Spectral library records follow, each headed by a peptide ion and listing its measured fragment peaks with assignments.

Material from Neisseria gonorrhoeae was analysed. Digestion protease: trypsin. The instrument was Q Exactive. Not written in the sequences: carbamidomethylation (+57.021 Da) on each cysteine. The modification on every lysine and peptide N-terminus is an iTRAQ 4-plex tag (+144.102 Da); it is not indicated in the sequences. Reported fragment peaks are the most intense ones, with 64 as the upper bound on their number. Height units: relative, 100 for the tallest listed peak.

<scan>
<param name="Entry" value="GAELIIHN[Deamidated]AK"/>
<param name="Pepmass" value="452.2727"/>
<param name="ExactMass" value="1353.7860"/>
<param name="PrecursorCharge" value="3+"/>
<mass>110.072 120.081 136.076 145.109 156.077 163.119 166.061 175.119 202.131 227.214 231.215 233.222 245.173 253.093 273.169 291.215 298.668 338.882 348.236 360.249 362.252 374.216 400.207 402.211 443.752 445.289 460.253 477.280 480.266 487.302 513.291 514.306 515.296 578.374 596.329 600.387 613.382 614.335 622.401 628.380 648.347 679.419 681.403 684.417 703.387 705.413 707.419 724.434 725.430 741.460 742.955 761.424 777.471 801.410 803.486 819.488 821.498 837.507 839.505 859.485 863.522 864.507 881.531 903.514</mass>
<RelativeIntensity>44 4 2 10 5 8 2 6 5 27 25 33 4 7 9 29 3 3 4 4 81 12 3 78 3 6 4 29 3 18 3 5 100 3 4 4 3 20 6 28 7 5 26 7 3 2 8 3 70 3 4 3 21 4 5 6 72 9 2 16 9 21 25 42</RelativeIntensity>
<label>"imm. H" "" "" "cleaved tag" "" "" "" "" "b1" "" "" "" "a2" "internal-HN[Deamidated]" "b2" "y1" "" "" "" "" "y2" "a3" "" "b3" "" "" "y3-NH3" "y3" "" "a4" "" "" "b4" "" "y4-H2O" "a5" "" "y4" "" "b5" "" "" "" "" "" "" "" "" "" "b6" "" "" "" "" "" "" "" "" "" "" "" "" "" ""</label>
</scan>
Conf.: 0.90